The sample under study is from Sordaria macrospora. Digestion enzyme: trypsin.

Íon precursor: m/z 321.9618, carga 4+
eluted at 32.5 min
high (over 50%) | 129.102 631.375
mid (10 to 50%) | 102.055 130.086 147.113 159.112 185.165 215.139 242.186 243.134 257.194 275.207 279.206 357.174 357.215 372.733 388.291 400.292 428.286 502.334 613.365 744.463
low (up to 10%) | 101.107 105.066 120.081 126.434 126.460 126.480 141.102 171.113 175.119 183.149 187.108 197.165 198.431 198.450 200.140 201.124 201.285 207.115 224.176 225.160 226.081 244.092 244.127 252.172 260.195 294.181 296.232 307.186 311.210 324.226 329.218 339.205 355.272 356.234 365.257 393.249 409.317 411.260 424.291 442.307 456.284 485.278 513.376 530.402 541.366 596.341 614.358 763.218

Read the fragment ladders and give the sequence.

The 4+ precursor at m/z 321.9618 corresponds to a neutral mass of 1283.818 Da.

Take water plus a proton (19.018) as the start and read the y series from the C-terminus:
y1 147.113: +128.095 = K
y2 275.207: +128.094 = K
y3 388.291: +113.084 = L/I
y4 502.334: +114.043 = N
y5 631.375: +129.041 = E
y6 744.463: +113.088 = L/I
Step from the final y ion to the whole peptide (MH+): 540.36 = a stretch of undetermined residues

The b series goes from the N-terminus, and its starting value is a proton (1.007):
b2 242.186: +241.179 = a gap consistent with K + L/I
b3 355.272: +113.086 = L/I
b4 442.307: +87.035 = S
b5 541.366: +99.059 = V

Partial sequence: {241.179}LSVLENLKK. I and L are not distinguished.

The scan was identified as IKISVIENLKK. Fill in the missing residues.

241.179 Da is IK, whose residues add up to 241.179.
Total: 1283.818 Da calculated, 1283.818 Da from the precursor.

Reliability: confident, 99%
Peaks accounted for: [(101.11, "Imm-K"), (102.06, "Imm-E"), (129.10, "y1-H2O"), (130.09, "y1-NH3"), (147.11, "y1"), (224.18, "b2-H2O"), (225.16, "b2-NH3"), (242.19, "b2"), (257.19, "y2-H2O"), (275.21, "y2"), (307.19, "y5-H2O 2+"), (311.21, "KIS-H2O internal"), (329.22, "KIS internal"), (355.27, "b3"), (357.17, "IEN internal"), (372.73, "y6 2+"), (388.29, "y3"), (424.29, "b4-H2O"), (428.29, "KISV internal"), (442.31, "b4"), (502.33, "y4"), (513.38, "a5"), (541.37, "b5"), (613.37, "y5-H2O"), (631.38, "y5"), (744.46, "y6")]